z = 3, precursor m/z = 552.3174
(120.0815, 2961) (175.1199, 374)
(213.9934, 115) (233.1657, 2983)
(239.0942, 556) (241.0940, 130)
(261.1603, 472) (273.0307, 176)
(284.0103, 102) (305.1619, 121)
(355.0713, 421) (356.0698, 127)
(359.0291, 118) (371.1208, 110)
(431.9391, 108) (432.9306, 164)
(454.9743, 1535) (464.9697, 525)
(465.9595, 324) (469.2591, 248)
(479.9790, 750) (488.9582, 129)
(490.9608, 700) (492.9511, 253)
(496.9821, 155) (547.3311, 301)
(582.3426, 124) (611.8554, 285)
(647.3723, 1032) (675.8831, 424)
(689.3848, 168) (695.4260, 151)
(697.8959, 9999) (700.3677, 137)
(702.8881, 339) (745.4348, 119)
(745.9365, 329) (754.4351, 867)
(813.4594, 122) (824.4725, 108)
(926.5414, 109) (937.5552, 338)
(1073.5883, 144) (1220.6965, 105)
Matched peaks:
* 175.1199 = y1 +R
* 469.2591 = y3 +FF
* 582.3426 = y4 +L
* 695.4260 = y5 +L
* 824.4725 = y6 +E
* 937.5552 = y7 +I
* 547.3311 = y8++ +R
* 611.8554 = y9++ +E
* 647.3723 = y10++ +A
* 697.8959 = y11++ +T
* 754.4351 = y12++ +I
* 261.1603 = b2 +FI
* 305.1619 = y2-NH3
* 689.3848 = y11-NH3++
* 745.4348 = y12-H2O++
* 813.4594 = b7-H2O
* 233.1657 = a2
* 120.0815 = imm F
Peptide call: FITAERIELLFFR (secure)
Modified residues: none | Error: +3.7 ppm | Share of listed intensity explained: 72% | Protein match: Photoreceptor-specific nuclear receptor (NR2E3, Q9Y5X4) | Species: Homo sapiens | Observed mass: 1653.930 Da

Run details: The material is from Homo sapiens. The protease used was trypsin. The spectra were recorded with HCD fragmentation.